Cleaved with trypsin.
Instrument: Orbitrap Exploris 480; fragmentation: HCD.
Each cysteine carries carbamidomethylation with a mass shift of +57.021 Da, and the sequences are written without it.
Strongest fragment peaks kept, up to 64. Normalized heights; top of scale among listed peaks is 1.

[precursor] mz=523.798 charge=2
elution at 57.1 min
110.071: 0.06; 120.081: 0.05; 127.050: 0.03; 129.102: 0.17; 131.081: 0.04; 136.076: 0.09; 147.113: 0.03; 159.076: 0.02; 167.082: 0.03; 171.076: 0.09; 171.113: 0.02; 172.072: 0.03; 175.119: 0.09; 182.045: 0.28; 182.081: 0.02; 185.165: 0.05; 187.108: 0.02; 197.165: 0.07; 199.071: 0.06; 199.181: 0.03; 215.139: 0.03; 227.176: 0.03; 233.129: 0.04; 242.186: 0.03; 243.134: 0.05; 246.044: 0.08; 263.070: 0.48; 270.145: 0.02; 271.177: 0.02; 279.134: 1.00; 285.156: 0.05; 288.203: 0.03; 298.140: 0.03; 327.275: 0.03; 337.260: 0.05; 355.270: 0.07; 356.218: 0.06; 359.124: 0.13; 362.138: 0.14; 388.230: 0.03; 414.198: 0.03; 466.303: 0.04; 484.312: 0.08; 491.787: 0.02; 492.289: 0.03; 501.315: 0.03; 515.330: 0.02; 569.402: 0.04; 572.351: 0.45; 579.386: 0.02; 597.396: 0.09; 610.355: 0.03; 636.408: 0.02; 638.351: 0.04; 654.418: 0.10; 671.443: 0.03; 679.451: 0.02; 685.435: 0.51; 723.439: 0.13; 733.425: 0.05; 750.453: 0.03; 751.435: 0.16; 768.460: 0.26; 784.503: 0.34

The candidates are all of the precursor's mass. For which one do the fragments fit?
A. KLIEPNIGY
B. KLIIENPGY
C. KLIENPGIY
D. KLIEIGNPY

Choice D (KLIEIGNPY).

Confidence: very high
Peak labels:
y2 279.134
b7 768.460
b7-NH3 751.435
b6 654.418
Imm-Y 136.076
b5 597.396
b4 484.312
b3 355.270
internal LIE 356.218
internal IGN 285.156
b3-H2O 337.260
b4-H2O 466.303
a5 569.402
b7-H2O 750.453
a3 327.275
b2 242.186
internal EIGN 414.198
b5-H2O 579.386
y1 182.081
b6-H2O 636.408